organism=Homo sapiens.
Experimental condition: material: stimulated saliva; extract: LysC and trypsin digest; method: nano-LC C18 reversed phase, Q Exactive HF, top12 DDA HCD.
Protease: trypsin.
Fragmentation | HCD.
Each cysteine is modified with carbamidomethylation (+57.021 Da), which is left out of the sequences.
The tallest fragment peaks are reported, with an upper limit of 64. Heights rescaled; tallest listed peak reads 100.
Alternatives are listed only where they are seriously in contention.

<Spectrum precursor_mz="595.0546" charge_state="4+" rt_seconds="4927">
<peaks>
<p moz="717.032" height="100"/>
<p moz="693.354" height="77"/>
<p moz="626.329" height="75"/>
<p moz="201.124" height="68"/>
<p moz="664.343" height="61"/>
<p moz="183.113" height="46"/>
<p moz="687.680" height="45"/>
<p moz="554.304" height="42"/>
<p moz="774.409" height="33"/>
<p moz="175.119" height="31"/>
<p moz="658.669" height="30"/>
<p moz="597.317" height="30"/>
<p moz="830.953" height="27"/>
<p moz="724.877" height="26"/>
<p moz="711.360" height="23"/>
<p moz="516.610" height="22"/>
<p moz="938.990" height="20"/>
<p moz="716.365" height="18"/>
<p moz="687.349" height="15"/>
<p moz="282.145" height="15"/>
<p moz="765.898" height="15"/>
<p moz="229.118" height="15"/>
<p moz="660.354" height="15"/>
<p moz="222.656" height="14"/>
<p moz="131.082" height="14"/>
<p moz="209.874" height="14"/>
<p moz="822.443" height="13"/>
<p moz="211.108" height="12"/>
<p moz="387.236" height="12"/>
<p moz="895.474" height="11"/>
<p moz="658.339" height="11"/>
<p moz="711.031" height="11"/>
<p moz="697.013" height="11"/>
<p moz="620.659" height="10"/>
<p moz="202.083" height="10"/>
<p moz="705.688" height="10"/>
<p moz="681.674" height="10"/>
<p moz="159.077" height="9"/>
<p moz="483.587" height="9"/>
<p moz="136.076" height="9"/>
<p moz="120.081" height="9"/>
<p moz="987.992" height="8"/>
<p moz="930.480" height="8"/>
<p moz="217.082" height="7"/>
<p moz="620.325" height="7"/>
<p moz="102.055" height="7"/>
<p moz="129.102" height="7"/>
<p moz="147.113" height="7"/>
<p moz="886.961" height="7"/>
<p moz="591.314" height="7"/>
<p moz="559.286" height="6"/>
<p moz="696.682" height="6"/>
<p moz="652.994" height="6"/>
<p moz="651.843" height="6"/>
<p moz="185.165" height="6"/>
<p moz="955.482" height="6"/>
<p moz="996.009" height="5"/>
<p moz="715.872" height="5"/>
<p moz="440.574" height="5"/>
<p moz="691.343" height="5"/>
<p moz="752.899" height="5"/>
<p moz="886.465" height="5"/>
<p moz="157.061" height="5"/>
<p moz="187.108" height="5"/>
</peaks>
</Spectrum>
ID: EVASNSELVQ[Deamidated]SSRSEVTELRR
Confidence: high, 99%
Competing matches: n/a
Mods: deamidation on Q10; Elemental formula: C96H165N31O39; Calculated monoisotopic mass: 2376.1881 Da; Precursor error: +0.5 ppm; From protein: Keratin, type I cytoskeletal 16 (KRT16, P08779); Residues: 318-338; Order not shown by the fragments: E1-V2, S11-E15, V16-E18, L19-R20
Fragment annotation: a1 = 102.055, int. AS-CO = 131.082, int. AS = 159.077, y1 = 175.119, a2 = 201.124, int. SN = 202.083, b2-H2O = 211.108, int. SE = 217.082, y3 2+ = 222.656, b2 = 229.118, b3-H2O = 282.145, y6 2+ = 387.236, y11 3+ = 440.574, y12 3+ = 483.587, y13 3+ = 516.610, y14 3+ = 554.304, y15 3+ = 597.317, y16 3+ = 626.329, y11-NH3 2+ = 651.843, y11 2+ = 660.354, y17 3+ = 664.343, y18 3+ = 693.354, y12-H2O 2+ = 715.872, y12-NH3 2+ = 716.365, y19 3+ = 717.032, y12 2+ = 724.877, y13-NH3 2+ = 765.898, y13 2+ = 774.409, y14-NH3 2+ = 822.443, y14 2+ = 830.953, y15-H2O 2+ = 886.465, y15-NH3 2+ = 886.961, y15 2+ = 895.474, y16-NH3 2+ = 930.480, y16 2+ = 938.990, y17 2+ = 996.009